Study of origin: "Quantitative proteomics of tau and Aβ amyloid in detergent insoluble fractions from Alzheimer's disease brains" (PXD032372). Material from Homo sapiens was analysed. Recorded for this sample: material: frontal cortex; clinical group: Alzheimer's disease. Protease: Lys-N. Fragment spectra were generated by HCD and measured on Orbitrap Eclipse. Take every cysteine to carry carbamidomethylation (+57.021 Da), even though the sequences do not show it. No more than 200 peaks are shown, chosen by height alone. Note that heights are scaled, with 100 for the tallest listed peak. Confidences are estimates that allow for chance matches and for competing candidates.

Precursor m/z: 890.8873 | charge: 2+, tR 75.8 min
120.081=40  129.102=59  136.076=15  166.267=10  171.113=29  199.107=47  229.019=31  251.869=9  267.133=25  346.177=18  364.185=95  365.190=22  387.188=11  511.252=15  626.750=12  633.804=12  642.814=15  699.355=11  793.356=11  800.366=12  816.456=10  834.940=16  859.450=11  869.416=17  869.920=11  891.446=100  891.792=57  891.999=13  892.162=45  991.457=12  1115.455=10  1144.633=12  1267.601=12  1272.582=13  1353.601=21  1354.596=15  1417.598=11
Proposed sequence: KQM[Oxidation]FGNADM[Oxidation]NTFPTF (90%)
Modified residues: oxidation on M3 and oxidation on M9
Chemical formula: C78H113N19O25S2
Error: +0.2 ppm
Cleavages seen: 4 of 14
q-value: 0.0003
Observed mass: 1779.760 Da
Order not shown by the fragments: K1-A7, D8-T11, T14-F15
Fragment matches: 120.081 [F immonium] | 267.133 [y2] | 346.177 [y3-H2O] | 364.185 [y3] | 365.190 [y3 iso1] | 511.252 [y4] | 626.750 [b11-H2O^2] | 793.356 [b7] | 1417.598 [b12]